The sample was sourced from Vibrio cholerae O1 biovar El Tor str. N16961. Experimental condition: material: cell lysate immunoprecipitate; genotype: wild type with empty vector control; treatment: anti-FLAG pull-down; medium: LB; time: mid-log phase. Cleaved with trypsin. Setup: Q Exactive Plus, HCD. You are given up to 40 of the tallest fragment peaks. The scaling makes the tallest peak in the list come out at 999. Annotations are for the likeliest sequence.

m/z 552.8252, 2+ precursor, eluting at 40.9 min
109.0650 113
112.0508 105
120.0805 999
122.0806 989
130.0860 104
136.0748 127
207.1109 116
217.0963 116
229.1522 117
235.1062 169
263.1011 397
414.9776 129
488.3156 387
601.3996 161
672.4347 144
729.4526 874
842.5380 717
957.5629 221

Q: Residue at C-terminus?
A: Residue: arginine (R).

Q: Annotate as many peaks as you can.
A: y4 at 488.32, y5 +L at 601.40, y6 +A at 672.43, y7 +G at 729.45, y8 +L at 842.54, y9 +D at 957.56, b2 +FD at 263.10, a2 at 235.11, immonium F at 120.08

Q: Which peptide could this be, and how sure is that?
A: FDLGALLVTR
Estimated confidence: firm, 99%

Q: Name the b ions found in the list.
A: b2.

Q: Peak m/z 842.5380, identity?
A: You are looking at y8 at m/z 842.5380, which corresponds to the last 8 residues (LGALLVTR), charge 1+.

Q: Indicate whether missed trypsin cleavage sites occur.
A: No site was missed.

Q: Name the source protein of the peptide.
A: Bifunctional protein HldE (hldE, A5F5J2), residues 223 to 232.